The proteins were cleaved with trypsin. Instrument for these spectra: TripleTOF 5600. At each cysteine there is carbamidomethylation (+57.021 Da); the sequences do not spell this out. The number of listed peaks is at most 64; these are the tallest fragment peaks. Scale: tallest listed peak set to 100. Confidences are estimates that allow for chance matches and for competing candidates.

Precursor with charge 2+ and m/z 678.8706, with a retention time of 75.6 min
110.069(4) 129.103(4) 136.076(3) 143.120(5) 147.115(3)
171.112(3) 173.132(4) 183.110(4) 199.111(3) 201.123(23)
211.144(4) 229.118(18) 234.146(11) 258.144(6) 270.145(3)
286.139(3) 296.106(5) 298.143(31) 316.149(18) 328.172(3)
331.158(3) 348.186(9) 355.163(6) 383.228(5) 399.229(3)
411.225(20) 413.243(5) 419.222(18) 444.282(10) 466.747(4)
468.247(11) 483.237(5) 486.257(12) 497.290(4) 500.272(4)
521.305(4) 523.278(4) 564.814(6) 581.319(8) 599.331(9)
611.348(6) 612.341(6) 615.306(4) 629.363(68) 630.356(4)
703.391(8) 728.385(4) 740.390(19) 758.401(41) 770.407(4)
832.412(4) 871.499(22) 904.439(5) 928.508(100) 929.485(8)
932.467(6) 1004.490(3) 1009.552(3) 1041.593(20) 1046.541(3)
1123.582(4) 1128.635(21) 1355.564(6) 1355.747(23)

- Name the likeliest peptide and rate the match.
  DLSLGIEPLANSK
Confidence: high, 99%

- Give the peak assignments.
  147.115: y1+; 234.146: y2+; 348.186: y3+; 419.222: y4+; 629.363: y6+; 758.401: y7+; 871.499: y8+; 928.508: y9+; 1041.593: y10+; 521.305: y10++; 1128.635: y11+; 564.814: y11++; 229.118: b2+; 316.149: b3+; 486.257: b5+; 599.331: b6+; 728.385: b7+; 1009.552: b10+; 1123.582: b11+; 129.103: y1-H2O+; 331.158: y3-NH3+; 611.348: y6-H2O+; 612.341: y6-NH3+; 740.390: y7-H2O+; 298.143: b3-H2O+; 411.225: b4-H2O+; 468.247: b5-H2O+; 581.319: b6-H2O+; 201.123: a2+; 171.112: internal-LG; 211.144: internal-PL; 258.144: internal-SLG

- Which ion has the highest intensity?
  That peak, m/z 928.508, is y9+: the last 9 residues (GIEPLANSK), charge 1+.

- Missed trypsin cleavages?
  It has none.

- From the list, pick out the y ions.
  y1, y2, y3, y4, y6, y7, y8, y9, y10 and y11.

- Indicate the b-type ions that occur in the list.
  b2, b3, b5, b6, b7, b10 and b11.